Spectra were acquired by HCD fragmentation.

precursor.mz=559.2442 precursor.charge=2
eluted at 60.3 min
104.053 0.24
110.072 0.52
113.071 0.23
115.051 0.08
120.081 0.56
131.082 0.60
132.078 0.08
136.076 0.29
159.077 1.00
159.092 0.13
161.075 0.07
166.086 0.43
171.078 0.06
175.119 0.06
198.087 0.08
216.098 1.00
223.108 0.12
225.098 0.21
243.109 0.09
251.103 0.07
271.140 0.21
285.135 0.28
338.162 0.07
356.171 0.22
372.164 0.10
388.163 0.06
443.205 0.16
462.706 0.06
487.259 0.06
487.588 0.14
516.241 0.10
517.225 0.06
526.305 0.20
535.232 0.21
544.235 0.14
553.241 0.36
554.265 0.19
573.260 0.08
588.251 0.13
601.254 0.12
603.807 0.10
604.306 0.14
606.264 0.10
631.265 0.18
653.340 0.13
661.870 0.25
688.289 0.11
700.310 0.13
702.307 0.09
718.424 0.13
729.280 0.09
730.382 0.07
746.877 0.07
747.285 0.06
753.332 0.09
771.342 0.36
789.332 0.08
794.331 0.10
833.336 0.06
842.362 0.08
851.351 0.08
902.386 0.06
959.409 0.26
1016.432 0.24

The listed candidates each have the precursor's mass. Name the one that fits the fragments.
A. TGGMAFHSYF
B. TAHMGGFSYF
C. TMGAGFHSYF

Best fit: A

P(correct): 0.99
Annotated peaks:
166.086 → y1 +F
553.241 → y4 +HSY
700.310 → y5 +F
771.342 → y6 +A
902.386 → y7 +M
959.409 → y8 +G
1016.432 → y9 +G
159.077 → b2 +TG
216.098 → b3 +G
702.307 → b7
789.332 → b8 +S
535.232 → y4-H2O
753.332 → y6-H2O
198.087 → b3-H2O
131.082 → a2
115.051 → int. GG
223.108 → int. SY-CO
225.098 → int. HS
251.103 → int. SY
285.135 → int. FH
356.171 → int. AFH
372.164 → int. FHS
388.163 → int. HSY
443.205 → int. AFHS
104.053 → imm. M
110.072 → imm. H
120.081 → imm. F
136.076 → imm. Y